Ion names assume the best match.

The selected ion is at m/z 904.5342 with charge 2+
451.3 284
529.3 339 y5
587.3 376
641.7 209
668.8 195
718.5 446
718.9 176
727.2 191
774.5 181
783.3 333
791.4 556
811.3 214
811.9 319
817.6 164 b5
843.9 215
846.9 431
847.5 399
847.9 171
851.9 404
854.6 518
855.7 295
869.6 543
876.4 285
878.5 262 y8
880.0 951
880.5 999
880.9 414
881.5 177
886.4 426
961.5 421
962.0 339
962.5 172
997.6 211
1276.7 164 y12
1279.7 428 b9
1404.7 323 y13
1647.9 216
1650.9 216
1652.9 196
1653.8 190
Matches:
* (+304.21)-VQATILAYDLGLAR, 60%
* other, 40%

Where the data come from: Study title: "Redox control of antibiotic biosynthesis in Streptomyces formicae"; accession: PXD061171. Organism(s): Streptomyces formicae. Sample conditions: material: whole-cell biomass; medium: SFM agar; time: 5 days growth. The digesting enzyme was trypsin. The mass spectrometer used was Orbitrap Eclipse, with CID as the fragmentation method. Expect fragment mass errors of up to 0.5 m/z.